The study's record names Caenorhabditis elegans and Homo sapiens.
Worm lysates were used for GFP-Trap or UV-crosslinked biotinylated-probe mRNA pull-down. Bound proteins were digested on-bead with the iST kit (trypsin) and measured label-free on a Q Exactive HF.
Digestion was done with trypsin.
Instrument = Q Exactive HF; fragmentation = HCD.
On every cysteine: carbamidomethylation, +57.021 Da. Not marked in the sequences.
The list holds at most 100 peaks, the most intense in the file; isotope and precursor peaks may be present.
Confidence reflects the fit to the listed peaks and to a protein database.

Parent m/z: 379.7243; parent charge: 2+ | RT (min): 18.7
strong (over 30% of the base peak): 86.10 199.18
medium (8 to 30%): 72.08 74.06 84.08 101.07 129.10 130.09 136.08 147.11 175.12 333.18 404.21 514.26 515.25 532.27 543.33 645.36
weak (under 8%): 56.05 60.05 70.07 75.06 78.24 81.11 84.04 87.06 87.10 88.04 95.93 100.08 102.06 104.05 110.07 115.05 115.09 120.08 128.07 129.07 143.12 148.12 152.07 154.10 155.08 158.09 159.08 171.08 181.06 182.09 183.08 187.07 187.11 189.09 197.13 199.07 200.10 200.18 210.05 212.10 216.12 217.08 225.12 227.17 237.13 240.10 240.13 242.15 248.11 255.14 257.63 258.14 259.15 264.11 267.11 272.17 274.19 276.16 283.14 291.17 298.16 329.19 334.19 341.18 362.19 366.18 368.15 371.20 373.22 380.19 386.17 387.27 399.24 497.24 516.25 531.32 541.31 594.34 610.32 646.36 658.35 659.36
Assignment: LLQAGEK (confidence 0.99)
PTMs: none | Molecular formula: C33H59N9O11 | Bond coverage: 6 of 6 | Species: Caenorhabditis elegans
Fragment matches: 86.10 = Imm-L/I, 199.18 = a2, 515.25 = y5-NH3, 147.11 = y1, 129.10 = y1-H2O, 404.21 = y4, 532.27 = y5, 333.18 = y3, 130.09 = y1-NH3, 645.36 = y6, 514.26 = y5-H2O, 84.08 = Imm-K-NH3, 101.07 = Imm-Q, 227.17 = b2, 187.07 = internal GE, 84.04 = Imm-E-H2O, 242.15 = internal LQ, 102.06 = Imm-E, 258.14 = y2-H2O, 386.17 = internal QAGE, 129.07 = internal AG, 200.10 = internal QA, 87.10 = Imm-L/I isotope, 276.16 = y2, 257.63 = y5-H2O 2+, 200.18 = a2 isotope, 516.25 = y5-NH3 isotope, 646.36 = y6 isotope, 159.08 = internal GE-CO, 259.15 = y2-H2O isotope, 148.12 = y1 isotope